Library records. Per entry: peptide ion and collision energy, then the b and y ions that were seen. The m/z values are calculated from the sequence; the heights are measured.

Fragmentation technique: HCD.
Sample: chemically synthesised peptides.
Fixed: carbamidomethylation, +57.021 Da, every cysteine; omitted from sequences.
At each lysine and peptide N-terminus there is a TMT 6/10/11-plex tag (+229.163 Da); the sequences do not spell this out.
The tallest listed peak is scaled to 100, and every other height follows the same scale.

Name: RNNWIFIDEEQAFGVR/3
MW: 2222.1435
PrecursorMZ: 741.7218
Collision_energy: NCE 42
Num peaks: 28
175.12 100 y1
193.64 7 b1 2+
250.66 9 b2 2+
274.19 4 y2
307.68 75 b3 2+
331.21 19 y3
400.72 77 b4 2+
457.26 47 b5 2+
478.28 17 y4
500.31 6 b2
530.80 32 b6 2+
549.31 20 y5
587.34 8 b7 2+
614.36 19 b3
644.85 32 b8 2+
677.37 23 y6
709.37 10 b9 2+
773.90 9 b10 2+
800.44 19 b4
806.42 16 y7
837.93 4 b11 2+
913.52 10 b5
935.46 23 y8
1050.49 23 y9
1060.59 5 b6
1163.57 9 y10
1288.70 2 b8
1310.64 9 y11

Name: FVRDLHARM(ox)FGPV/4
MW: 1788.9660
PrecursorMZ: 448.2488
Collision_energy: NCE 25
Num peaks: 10
215.14 9 y2
333.20 2 b6 3+
374.22 5 b4 2+
419.23 1 y4
457.92 1 b9 3+
499.29 2 b6 2+
506.94 4 b10 3+
522.28 1 y9 2+
525.95 100 b11 3+
558.30 1 b12 3+

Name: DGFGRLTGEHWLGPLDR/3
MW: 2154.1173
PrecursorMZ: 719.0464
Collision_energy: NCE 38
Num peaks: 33
175.12 100 y1
290.15 6 y2
345.20 20 b1
381.71 9 b5 2+
402.22 10 b2
403.23 3 y3
497.27 5 y8 2+
500.28 13 y4
517.29 5 b8 2+
549.29 14 b3
557.30 40 y5
581.81 45 b9 2+
606.31 11 b4
650.34 47 b10 2+
670.39 35 y6
697.36 2 y12 2+
743.38 8 b11 2+
762.41 2 b5
775.42 2 y13 2+
799.92 3 b12 2+
828.43 4 b13 2+
856.47 27 y7
877.46 2 y15 2+
905.97 12 y16 2+
933.50 2 b15 2+
991.01 4 b16 2+
993.53 14 y8
1122.57 3 y9
1162.61 10 b9
1179.59 7 y10
1280.64 8 y11
1299.66 5 b10
1393.72 5 y12

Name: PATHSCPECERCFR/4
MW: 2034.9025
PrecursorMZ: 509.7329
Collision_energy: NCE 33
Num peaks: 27
175.12 6 y1
318.69 27 b4 2+
319.66 5 y4 2+
322.19 1 y2
362.20 20 b5 2+
385.17 5 y8 3+
398.26 15 b2
438.51 2 y9 3+
442.22 12 b6 2+
464.20 9 y6 2+
482.22 4 y3
499.31 53 b3
513.21 17 y11 3+
518.90 1 b11 3+
528.72 4 y7 2+
546.89 2 y12 3+
555.27 7 b8 2+
572.25 2 b12 3+
577.25 82 y8 2+
621.27 7 b13 3+
636.37 6 b4
657.26 32 y9 2+
700.78 100 y10 2+
723.40 2 b5
769.31 5 y11 2+
819.83 1 y12 2+
855.35 2 y13 2+

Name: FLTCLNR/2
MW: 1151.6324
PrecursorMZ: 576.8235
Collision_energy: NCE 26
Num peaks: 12
175.12 100 y1
289.16 7 y2
377.24 57 b1
402.25 10 y3
490.32 37 b2
562.28 11 y4
591.37 39 b3
663.32 48 y5
751.40 65 b4
776.41 71 y6
864.49 57 b5
978.53 61 b6

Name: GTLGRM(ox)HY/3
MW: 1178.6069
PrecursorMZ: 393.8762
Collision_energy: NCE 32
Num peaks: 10
182.08 88 y1
287.19 14 b1
319.14 15 y2
357.73 93 b5 2+
388.24 100 b2
431.24 25 b6 2+
499.77 29 b7 2+
501.32 14 b3
558.34 14 b4
679.30 5 y5